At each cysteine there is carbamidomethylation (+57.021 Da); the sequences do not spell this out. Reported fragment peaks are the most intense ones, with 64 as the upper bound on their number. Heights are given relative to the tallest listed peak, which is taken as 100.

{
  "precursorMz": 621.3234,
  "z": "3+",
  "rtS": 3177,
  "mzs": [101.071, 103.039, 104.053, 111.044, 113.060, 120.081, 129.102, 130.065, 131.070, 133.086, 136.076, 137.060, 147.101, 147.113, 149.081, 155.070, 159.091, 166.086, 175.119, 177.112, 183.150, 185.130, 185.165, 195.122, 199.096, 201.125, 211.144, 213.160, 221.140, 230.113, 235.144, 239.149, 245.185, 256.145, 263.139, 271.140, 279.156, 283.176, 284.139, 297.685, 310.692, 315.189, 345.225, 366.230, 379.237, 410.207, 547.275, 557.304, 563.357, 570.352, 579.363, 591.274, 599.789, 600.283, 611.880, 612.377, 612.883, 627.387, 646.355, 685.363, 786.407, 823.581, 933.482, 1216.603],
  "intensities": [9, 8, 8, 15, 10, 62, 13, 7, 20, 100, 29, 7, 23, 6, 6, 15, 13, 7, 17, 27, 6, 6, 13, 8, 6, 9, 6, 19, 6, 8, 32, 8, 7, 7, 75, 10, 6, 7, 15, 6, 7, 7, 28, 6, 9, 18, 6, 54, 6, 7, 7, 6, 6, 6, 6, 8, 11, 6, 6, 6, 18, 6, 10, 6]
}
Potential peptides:
1. VYVGNLPWFTQPDGLR (firm, 99%)
Theoretical neutral mass: 1860.9523 Da; Precursor mass error: -2.1 ppm; Explained intensity: 42%; Neutral mass: 1860.948 Da; Order not fixed by the main ion series: V1-Y2, V3-L6, P7-W8, P12-D13, G14-L15
Matched peaks: 101.07 Imm-Q | 120.08 Imm-F | 136.08 Imm-Y | 159.09 Imm-W | 175.12 y1 | 235.14 a2 | 263.14 b2 | 271.14 internal VGN | 279.16 y5²⁺ | 345.23 y3 | 557.30 y5 | 646.36 b6 | 685.36 y6 | 786.41 y7 | 933.48 y8 | 1216.60 y10

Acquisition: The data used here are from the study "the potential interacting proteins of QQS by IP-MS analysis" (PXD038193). Sample origin: Arabidopsis thaliana. Sample details: material: anthers; time: flower stage 12-15; genotype: QQS overexpression (35S:QQS-GFP); extract: anti-GFP immunoprecipitation. Protein digestion was performed with trypsin. Spectra were recorded on LTQ using HCD fragmentation.